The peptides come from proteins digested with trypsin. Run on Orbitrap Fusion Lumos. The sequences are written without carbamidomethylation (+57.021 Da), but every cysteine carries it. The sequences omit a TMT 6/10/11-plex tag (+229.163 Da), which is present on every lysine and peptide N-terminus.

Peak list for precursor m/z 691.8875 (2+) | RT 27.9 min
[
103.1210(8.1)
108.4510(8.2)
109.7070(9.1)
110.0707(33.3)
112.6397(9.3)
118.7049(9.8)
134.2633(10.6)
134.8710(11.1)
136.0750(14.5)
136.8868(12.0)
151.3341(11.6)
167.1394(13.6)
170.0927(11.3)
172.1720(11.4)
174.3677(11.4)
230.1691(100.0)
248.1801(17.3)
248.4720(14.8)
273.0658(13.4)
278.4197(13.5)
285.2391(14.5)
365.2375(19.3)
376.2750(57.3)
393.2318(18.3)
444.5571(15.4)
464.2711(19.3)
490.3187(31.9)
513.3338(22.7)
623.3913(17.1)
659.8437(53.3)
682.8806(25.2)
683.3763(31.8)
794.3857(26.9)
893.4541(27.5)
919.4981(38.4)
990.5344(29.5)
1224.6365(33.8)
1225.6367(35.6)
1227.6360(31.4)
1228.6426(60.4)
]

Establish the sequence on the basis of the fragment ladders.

The precursor ion (m/z 691.8875, charge 2+) has a neutral mass of 1381.760 Da.

From a start of water plus a proton (19.018), the y ions read from the C-terminal end:
y1 376.2750: +357.2572 = K(+229.16)
y2 490.3187: +114.0437 = N
y 919.4981: +429.1794 = an unread stretch
y 990.5344: +71.0363 = A
From the final y ion to the full peptide (MH+): 392.23 = Y with the terminal +229.16

Reading from the N-terminal end, the b series starts at a proton (1.007):
b1 393.2318: +392.2245 = Y with the terminal +229.16
b2 464.2711: +71.0393 = A
b 794.3857: +330.1146 = an unread stretch
b 893.4541: +99.0684 = V
What is left from the last b ion to MH+ less water: 471.30 = maybe K(+229.16) + N; order not shown

These steps get as far as YA{330.1146}VNK, leaving the gaps open.

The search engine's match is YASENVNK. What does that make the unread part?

330.1146: SEN, 330.118 by calculation
Whole peptide: calculated 1381.761 Da, measured 1381.760.

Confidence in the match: 98%
What each peak is: 376.2750 is y_1, 490.3187 is y_2, 919.4981 is y_6, 990.5344 is y_7, 393.2318 is b_1, 464.2711 is b_2, 794.3857 is b_5, 893.4541 is b_6, 365.2375 is a_1, 682.8806 is prec-18(2+), 683.3763 is prec-17(2+), 136.0750 is immonium Y, 230.1691 is whole tag